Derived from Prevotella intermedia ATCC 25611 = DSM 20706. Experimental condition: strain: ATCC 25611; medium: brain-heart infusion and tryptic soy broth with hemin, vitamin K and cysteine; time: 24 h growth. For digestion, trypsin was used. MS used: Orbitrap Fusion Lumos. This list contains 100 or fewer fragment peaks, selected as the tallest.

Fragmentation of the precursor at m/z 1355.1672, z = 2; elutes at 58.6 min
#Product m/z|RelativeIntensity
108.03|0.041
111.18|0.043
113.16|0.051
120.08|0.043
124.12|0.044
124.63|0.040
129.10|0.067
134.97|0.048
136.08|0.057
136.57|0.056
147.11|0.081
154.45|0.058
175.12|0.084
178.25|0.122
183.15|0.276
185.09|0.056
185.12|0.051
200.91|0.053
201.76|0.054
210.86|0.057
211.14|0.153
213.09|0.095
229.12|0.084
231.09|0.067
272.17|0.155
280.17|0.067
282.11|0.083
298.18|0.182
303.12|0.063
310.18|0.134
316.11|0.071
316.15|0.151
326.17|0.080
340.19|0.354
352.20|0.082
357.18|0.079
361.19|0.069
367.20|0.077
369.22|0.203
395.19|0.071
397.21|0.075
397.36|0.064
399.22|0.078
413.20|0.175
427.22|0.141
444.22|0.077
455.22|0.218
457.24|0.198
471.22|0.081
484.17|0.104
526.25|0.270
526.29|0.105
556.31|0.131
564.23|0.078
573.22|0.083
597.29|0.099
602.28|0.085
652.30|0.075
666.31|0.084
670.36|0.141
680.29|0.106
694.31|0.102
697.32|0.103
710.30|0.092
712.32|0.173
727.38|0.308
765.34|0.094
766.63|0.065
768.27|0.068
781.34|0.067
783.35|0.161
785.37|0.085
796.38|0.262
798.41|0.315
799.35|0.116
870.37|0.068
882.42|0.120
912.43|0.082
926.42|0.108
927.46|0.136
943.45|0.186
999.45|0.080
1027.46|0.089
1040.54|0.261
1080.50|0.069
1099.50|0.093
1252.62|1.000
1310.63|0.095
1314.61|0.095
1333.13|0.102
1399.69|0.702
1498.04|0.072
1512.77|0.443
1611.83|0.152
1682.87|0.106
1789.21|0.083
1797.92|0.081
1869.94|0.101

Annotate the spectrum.
y1 at 147.11 | y2 at 310.18 | y3 at 457.24 | y4 at 556.31 | y5 at 670.36 | y6 at 727.38 | y7 at 798.41 | y8 at 927.46 | y9 at 1040.54 | y11 at 1252.62 | y12 at 1399.69 | y13 at 1512.77 | y15 at 1682.87 | y16 at 1797.92 | b2 at 229.12 | b3 at 316.15 | b4 at 413.20 | b5 at 526.29 | b9 at 912.43 | b10 at 1027.46 | y1-18 at 129.10 | b4-18 at 395.19 | int PI-28 at 183.15 | int SP at 185.09 | int PI at 211.14 | int PD at 213.09 | int SPI-18 at 280.17 | int SPI at 298.18 | int EGE at 316.11 | int PDI at 326.17 | int PIE at 340.19 | int ADAV at 357.18 | int NVF at 361.19 | int PIEG at 397.21 | int DAVI at 399.22 | int SPIE at 427.22 | int PDIE at 455.22 | int PIEGE at 526.25 | int PIEGEA at 597.29 | imm F at 120.08 | imm Y at 136.08

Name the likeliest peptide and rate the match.
IDSPIEGEADAVIFPDIEAGNVFYK
Est. probability: 99%

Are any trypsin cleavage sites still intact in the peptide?
Missed cleavages: none.

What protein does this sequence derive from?
Phosphate butyryltransferase (CTM50_04460, A0A2D3NBN0), residues 232 to 256; it is shared, with other genes numbering 8.